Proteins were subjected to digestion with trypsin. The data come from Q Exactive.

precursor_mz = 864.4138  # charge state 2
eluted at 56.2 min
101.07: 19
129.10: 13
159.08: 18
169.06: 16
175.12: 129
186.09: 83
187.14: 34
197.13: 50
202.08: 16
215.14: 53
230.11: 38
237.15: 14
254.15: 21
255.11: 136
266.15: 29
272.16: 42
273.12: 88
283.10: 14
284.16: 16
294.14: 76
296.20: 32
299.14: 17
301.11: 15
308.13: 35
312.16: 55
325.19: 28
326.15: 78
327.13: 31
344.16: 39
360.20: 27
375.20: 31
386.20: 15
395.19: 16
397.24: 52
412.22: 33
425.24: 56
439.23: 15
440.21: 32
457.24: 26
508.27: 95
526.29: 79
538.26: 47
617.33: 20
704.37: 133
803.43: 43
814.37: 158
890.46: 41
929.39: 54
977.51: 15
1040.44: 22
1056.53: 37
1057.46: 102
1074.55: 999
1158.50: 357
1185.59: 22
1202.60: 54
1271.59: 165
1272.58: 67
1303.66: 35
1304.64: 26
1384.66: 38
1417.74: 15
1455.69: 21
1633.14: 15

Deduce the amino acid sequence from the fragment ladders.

From precursor m/z 864.4138 and charge 2+, the neutral mass comes to 1726.813 Da.

The y ladder begins at 19.018 (water plus a proton) and is read from the C-terminus:
y1 175.12: +156.10 = R
y3 375.20: +200.08 = a gap that may be A + E (this step gives no order)
y4 538.26: +163.06 = Y
y6 814.37: +276.11 = a gap that may be E + F (this step gives no order)
y7 929.39: +115.02 = D
y8 1057.46: +128.07 = Q
y9 1158.50: +101.04 = T
y10 1271.59: +113.09 = L/I
y11 1384.66: +113.07 = L/I
y12 1455.69: +71.03 = A
What remains between the final y ion and the whole peptide (MH+)? 272.13 = a gap of unknown composition

Here is the b series, read from the N-terminus and starting from a proton (1.007):
b2 186.09: +185.08 = a gap that may be A + N, or G + Q (this step gives no order)
b3 273.12: +87.03 = S
b4 344.16: +71.04 = A
b5 457.24: +113.08 = L/I

That gives <185.08>SALLTQD<276.11>Y<200.08>R; these steps do not settle the rest. L stands for leucine or isoleucine, which have the same mass.

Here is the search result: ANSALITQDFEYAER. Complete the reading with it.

185.08 Da is AN, whose residues add up to 185.080.
276.11 Da is FE, whose residues add up to 276.111.
200.08 Da is AE, whose residues add up to 200.080.
The peptide's calculated mass is 1726.816 Da.

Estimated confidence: firm
Peak labels:
m/z 169.06: b2-17
m/z 175.12: y1
m/z 186.09: b2
m/z 254.15: int. SAL-18
m/z 255.11: b3-18
m/z 272.16: int. SAL
m/z 273.12: b3
m/z 326.15: b4-18
m/z 327.13: b4-17
m/z 344.16: b4
m/z 375.20: y3
m/z 386.20: int. NSAL
m/z 439.23: b5-18
m/z 440.21: b5-17
m/z 457.24: b5
m/z 538.26: y4
m/z 814.37: y6
m/z 929.39: y7
m/z 1040.44: y8-17
m/z 1057.46: y8
m/z 1158.50: y9
m/z 1271.59: y10
m/z 1384.66: y11
m/z 1455.69: y12